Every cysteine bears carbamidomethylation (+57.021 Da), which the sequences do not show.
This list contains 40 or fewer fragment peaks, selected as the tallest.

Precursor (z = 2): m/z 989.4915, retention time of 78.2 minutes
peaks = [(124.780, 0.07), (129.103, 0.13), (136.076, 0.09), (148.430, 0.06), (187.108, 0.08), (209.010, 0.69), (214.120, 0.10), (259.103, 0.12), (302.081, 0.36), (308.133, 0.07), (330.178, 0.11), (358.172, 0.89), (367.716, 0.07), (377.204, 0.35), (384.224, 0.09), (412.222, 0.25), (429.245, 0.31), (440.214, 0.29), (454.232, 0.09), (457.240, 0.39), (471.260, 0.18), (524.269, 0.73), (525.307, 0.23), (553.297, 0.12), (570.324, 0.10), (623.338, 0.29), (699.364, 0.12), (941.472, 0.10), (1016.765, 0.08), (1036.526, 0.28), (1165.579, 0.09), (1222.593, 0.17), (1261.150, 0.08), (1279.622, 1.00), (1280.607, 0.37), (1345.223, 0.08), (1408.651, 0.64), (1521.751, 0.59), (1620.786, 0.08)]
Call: VSGNVLEGGEGENIVFTEK, 99%
Calculated monoisotopic mass: 1976.9691 Da
Precursor error: -0.3 ppm
Explained intensity: 71%
Cleavages seen: 11 of 18
Neutral mass: 1976.968 Da
Fragment annotation: 129.10 is y1-H2O | 187.11 is b2 | 214.12 is internal-NV | 259.10 is internal-SGN | 330.18 is a4 | 358.17 is b4 | 377.20 is y3 | 384.22 is internal-GNVL | 429.25 is a5 | 440.21 is b5-NH3 | 457.24 is b5 | 524.27 is y4 | 553.30 is b6-NH3 | 570.32 is b6 | 623.34 is y5 | 699.36 is b7 | 1036.53 is y9 | 1165.58 is y10 | 1222.59 is y11 | 1279.62 is y12 | 1408.65 is y13 | 1521.75 is y14 | 1620.79 is y15

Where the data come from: Sample species: Arabidopsis thaliana. Experimental condition: strain: Columbia-0; genotype: wild type. The protease here was trypsin. Which instrument and fragmentation? Q Exactive HF and HCD.